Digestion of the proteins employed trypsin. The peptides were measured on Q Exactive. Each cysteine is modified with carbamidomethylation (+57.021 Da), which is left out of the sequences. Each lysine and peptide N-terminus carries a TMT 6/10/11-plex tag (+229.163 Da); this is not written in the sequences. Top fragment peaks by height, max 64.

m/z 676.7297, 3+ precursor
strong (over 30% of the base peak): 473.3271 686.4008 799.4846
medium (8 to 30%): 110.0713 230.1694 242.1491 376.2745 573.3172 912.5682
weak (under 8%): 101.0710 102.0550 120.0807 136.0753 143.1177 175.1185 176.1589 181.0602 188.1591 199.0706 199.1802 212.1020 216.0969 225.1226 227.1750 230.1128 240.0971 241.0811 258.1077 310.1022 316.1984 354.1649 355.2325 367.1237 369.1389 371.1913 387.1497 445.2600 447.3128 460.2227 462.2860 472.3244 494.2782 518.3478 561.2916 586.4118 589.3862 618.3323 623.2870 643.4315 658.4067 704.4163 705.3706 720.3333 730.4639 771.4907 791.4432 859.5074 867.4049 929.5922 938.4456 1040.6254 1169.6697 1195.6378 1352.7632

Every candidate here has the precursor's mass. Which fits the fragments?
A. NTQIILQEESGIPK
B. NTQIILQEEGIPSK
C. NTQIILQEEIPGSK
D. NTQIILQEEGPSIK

Pick A, NTQIILQEESGIPK.

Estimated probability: 99%
Peak identities:
- imm Q, 101.0710
- imm E, 102.0550
- internal-II-CO, 199.1802
- internal-TQ-H2O, 212.1020
- internal-II, 227.1750
- internal-TQ, 230.1128
- intact tag, 230.1694
- internal-QE-H2O, 240.0971
- internal-QI, 242.1491
- internal-QE, 258.1077
- internal-QII, 355.2325
- internal-QEE-H2O, 369.1389
- internal-LQE, 371.1913
- y1+, 376.2745
- internal-QEE, 387.1497
- b2+, 445.2600
- y2+, 473.3271
- b3+, 573.3172
- y3+, 586.4118
- y4+, 643.4315
- a4+, 658.4067
- b4+, 686.4008
- y5+, 730.4639
- a5+, 771.4907
- b5+, 799.4846
- y6+, 859.5074
- b6+, 912.5682
- b7+, 1040.6254
- b8+, 1169.6697